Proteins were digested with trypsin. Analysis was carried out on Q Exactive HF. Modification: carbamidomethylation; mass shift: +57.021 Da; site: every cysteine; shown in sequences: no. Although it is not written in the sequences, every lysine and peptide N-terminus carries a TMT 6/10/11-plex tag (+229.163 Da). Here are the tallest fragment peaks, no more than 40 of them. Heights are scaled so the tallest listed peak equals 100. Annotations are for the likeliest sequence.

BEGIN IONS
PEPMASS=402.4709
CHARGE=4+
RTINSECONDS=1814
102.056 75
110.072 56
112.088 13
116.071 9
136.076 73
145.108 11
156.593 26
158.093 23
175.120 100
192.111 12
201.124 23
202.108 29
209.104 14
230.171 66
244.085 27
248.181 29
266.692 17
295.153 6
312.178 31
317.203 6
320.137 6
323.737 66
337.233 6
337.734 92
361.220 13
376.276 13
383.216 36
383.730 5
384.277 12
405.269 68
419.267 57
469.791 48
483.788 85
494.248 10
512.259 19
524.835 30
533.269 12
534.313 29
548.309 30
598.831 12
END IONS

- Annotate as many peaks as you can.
  175.12 → y1
312.18 → y2
156.59 → y2++
383.22 → y3
192.11 → y3++
512.26 → y4
317.20 → b1
337.73 → b2++
419.27 → b3++
483.79 → b4++
548.31 → b5++
158.09 → y1-NH3
295.15 → y2-NH3
494.25 → y4-H2O
209.10 → int(AH)
102.06 → E immonium
110.07 → H immonium
112.09 → R-NH3 immonium
136.08 → Y immonium
230.17 → intact tag

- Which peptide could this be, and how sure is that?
  SKYEEEAHR [0.99]

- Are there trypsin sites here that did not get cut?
  Cleavage did not occur after K2; the total is 1.

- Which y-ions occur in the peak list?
  y1, y2, y3 and y4.

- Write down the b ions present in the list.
  b1, b2, b3, b4 and b5.

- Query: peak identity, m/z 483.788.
  For m/z 483.788, the assignment is b4++: the first 4 residues (SKYE), charge 2+.